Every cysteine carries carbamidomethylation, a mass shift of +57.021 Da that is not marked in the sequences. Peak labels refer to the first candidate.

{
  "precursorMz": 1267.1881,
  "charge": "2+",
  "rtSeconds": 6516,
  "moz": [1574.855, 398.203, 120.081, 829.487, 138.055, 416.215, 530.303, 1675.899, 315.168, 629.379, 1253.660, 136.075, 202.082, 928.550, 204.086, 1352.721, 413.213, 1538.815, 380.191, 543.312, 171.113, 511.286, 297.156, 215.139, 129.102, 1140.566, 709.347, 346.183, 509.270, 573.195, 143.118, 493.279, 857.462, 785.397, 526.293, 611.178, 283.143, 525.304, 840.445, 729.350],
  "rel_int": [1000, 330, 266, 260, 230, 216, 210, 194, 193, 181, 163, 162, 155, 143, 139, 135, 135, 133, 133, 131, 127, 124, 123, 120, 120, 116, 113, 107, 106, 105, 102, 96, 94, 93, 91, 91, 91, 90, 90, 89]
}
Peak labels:
- 1574.855: y15
- 398.203: b4-18
- 829.487: y8
- 416.215: b4
- 530.303: y5
- 1675.899: y16
- 315.168: b3
- 629.379: y6
- 136.075: immonium Y
- 202.082: b2
- 928.550: y9
- 171.113: internal VA
- 511.286: b5-18
- 297.156: b3-18
- 215.139: internal IT
- 346.183: y3
- 143.118: internal VA-28
- 857.462: b8
- 840.445: b8-17
ID: NSITLTNLTPGTEYVVSIVALNGR as its M+1 isotope, 0.90
Chemical formula: C111H186N30O37
Calculated mass: 2531.3595 Da
Matched intensity: 60%
Cleavages seen: 10 of 23
Source protein: Fibronectin (FN1, P02751)
Location: 1502-1525

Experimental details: The sample comes from Homo sapiens. Conditions of this sample: material: cerebrospinal fluid; method: label-free nanoLC-MS/MS, Q Exactive DDA Top12. How were the ions fragmented? By HCD.